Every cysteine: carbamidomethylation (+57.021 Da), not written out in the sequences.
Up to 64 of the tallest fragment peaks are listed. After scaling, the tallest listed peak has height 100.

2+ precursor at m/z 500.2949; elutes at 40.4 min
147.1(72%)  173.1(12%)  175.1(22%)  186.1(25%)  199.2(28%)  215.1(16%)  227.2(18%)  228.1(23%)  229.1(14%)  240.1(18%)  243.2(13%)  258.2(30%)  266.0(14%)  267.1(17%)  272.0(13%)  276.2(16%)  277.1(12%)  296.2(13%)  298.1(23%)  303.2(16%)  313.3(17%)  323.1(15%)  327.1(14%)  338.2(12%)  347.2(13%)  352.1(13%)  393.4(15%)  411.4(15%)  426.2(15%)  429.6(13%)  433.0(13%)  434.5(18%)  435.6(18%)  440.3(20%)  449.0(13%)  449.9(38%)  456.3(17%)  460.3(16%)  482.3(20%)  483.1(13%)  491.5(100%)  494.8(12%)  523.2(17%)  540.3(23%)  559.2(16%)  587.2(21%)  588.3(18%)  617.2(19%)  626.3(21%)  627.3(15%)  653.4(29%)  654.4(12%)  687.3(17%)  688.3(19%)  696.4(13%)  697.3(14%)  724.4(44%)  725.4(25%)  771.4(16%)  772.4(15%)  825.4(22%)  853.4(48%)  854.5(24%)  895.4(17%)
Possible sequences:
1. NLALQLAEK 98%
Modified residues: none; Calculated mass: 998.5760 Da; Precursor error: -0.8 ppm; Share of listed intensity explained: 38%; Bond coverage: 6 of 8; Order not shown by the fragments: N1-L2, A3-L4
What each peak is:
491.5 → p-H2O++
147.1 → y_1+
853.4 → b_8+
724.4 → b_7+
653.4 → b_6+
725.4 → b_7+ 13C
854.5 → b_8+ 13C
540.3 → b_5+
228.1 → b_2+
588.3 → y_5+
523.2 → b_5-NH3+
460.3 → y_4+
276.2 → y_2+
772.4 → y_7+
347.2 → y_3+
654.4 → b_6+ 13C

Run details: The sample is from Homo sapiens. Recorded for this sample: strain: iPSC-derived neural progenitor line GM8330-8; material: nuclear fraction; treatment: CHD8 immunoprecipitation (antibody NB100-60417, N-terminal); extract: co-immunoprecipitate, in-gel trypsin digest. Enzyme used for proteolysis: trypsin. The spectra come from Orbitrap Fusion, and fragmentation was by HCD. Fragment tolerance: 0.5 m/z.